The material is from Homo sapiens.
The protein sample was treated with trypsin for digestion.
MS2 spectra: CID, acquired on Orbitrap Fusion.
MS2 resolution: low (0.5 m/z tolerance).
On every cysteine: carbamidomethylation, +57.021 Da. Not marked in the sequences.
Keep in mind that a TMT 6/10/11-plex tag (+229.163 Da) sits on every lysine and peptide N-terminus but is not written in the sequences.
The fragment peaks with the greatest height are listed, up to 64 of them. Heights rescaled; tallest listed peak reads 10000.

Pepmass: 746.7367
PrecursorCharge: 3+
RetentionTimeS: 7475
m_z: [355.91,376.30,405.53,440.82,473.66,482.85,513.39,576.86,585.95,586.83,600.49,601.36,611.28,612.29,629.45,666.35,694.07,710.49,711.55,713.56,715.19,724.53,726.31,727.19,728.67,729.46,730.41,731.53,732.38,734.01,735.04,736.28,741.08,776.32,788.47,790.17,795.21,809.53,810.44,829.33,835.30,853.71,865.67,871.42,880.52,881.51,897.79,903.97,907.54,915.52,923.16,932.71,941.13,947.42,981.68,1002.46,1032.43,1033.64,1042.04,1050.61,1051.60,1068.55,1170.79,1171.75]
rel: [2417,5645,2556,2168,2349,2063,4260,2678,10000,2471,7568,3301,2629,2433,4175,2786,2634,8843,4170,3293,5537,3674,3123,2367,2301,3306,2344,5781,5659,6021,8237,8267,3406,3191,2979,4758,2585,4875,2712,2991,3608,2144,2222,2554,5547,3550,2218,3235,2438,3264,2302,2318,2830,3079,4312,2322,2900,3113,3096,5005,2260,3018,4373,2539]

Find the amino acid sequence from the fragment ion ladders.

The precursor at m/z 746.7367, charge 3+, has a neutral mass of 2237.188 Da.

y series (read from the C-terminus; start 19.018, water plus a proton):
y1 376.30: +357.28 = K(+229.16)
y2 513.39: +137.09 = H
y3 600.49: +87.10 = S
y4 729.46: +128.97 = E
y5 915.52: +186.06 = W
y6 1002.46: +86.94 = S
y8 1170.79: +168.33 = possibly A + P
Delta mass, final y ion to intact peptide (MH+): 1067.41 = a stretch that the mass alone does not identify

For the b series, read from the N-terminus and start from a proton (1.007):
b? 611.28: +610.27 = a stretch that the mass alone does not identify
b? 710.49: +99.21 = V
b? 809.53: +99.04 = V
b? 880.52: +70.99 = A
b? 981.68: +101.16 = T
b? 1068.55: +86.87 = S

Sequence with mass gaps: <gap 610.27>VVATS<gap 168.33>SWESHK.

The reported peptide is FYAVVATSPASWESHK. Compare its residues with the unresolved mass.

- (+229.16)-FYA: calculated 610.332, observed 610.27
- PA: calculated 168.090, observed 168.33
Peptide mass: 2237.189 Da (calculated).

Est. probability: 0.99
Fragment annotation: y8^2 585.95, b4 710.49, y3 600.49, y1 376.30, b6 880.52, b5 809.53, y8 1170.79, b7 981.68, y2 513.39, y9^2 629.45, b4 iso1 711.55, b6 iso1 881.51, precursor-18^3 741.08, y4 729.46, y3 iso1 601.36, y5 915.52, b8 1068.55, b5 iso1 810.44, y8-18^2 576.86, b3 611.28, y8 iso1 1171.75, b4^2 355.91, y6 1002.46, b15-18^2 or y15-17^2 923.16, b6^2 440.82